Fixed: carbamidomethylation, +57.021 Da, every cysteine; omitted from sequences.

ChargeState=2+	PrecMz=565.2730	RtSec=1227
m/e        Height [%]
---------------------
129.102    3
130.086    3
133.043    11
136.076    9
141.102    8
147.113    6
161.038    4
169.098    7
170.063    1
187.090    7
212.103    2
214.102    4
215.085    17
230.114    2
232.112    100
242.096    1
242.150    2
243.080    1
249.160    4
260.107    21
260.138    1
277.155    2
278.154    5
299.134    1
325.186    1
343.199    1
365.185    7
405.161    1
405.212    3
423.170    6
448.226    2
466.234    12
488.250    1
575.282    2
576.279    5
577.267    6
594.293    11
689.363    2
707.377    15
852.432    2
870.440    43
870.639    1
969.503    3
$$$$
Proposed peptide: CVYLQTSMK (almost certain)
Explained intensity: 84%
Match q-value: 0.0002
Source protein: Pregnancy zone protein (PZP, P20742)
Residues: 1327-1335
Protein's organism: Homo sapiens
Measured neutral mass: 1128.531 Da
Residues the ladder does not order: none
Fragment annotation: {"y1-H2O": 129.102, "y1-NH3": 130.086, "a1": 133.043, "immonium Y": 136.076, "y1": 147.113, "int QT-H2O": 212.103, "int QT": 230.114, "a2": 232.112, "b2-H2O": 242.096, "int LQ": 242.150, "int YL-CO": 249.160, "b2": 260.107, "int YL": 277.155, "y2": 278.154, "int LQT-H2O": 325.186, "int LQT": 343.199, "y3": 365.185, "b3-H2O": 405.161, "int YLQ": 405.212, "b3": 423.170, "y4-H2O": 448.226, "y4": 466.234, "y5-H2O": 576.279, "y5-NH3": 577.267, "y5": 594.293, "y6-H2O": 689.363, "y6": 707.377, "y7-H2O": 852.432, "y7": 870.440, "y8": 969.503}

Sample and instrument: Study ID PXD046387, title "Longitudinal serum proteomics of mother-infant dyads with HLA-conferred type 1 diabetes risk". Organism: Homo sapiens. Sample conditions: material: serum; clinical group: HLA-conferred type 1 diabetes risk; time: time of delivery. Peptides were generated by digestion with trypsin. MS2 spectra: HCD, acquired on Q Exactive HF.